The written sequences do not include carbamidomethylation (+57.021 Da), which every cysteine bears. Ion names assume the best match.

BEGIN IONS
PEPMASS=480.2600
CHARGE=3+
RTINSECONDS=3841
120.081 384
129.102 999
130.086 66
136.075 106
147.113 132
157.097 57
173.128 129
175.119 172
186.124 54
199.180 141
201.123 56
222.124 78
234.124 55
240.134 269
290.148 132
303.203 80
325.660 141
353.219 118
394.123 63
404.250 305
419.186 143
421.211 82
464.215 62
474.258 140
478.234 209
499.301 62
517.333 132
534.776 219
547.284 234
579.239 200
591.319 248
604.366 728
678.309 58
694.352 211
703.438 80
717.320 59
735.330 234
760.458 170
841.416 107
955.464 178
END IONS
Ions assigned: Imm-F (120.081), b2-H2O (240.134), y9^2+ (591.319), y4 (547.284), y8^2+ (534.776), y5 (694.352), y7^2+ (478.234), y7 (955.464), y1 (175.119), y3 (419.186), precursor-H2O^3+ (474.258), y2 (290.148), b3-H2O (353.219), y6 (841.416), y6^2+ (421.211)
Suggested sequence: EKIINFFKEDR, almost certain
Modifications: none
Formula: C66H103N17O19
Monoisotopic mass: 1437.7616 Da
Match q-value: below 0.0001
Stretches of unproven order: E1-K2
Probable co-eluting peptide: GKYDDVGVSITGVK/3 at m/z 479.93, with y1 (147.113), b2 (186.124), y3 (303.203), y4 (404.250), b4 (464.215), y5 (517.333), b5 (579.239), y6 (604.366), b6 (678.309), y7 (703.438), b7 (735.330), y8 (760.458)

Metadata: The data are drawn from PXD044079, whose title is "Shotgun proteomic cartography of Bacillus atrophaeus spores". The sample comes from Bacillus atrophaeus ATCC 9372. Conditions of this sample: strain: ATCC 9372; material: spores; extract: SDS-PAGE single band, trypsin digest. Protein digestion was performed with trypsin. Instrument = Q Exactive HF.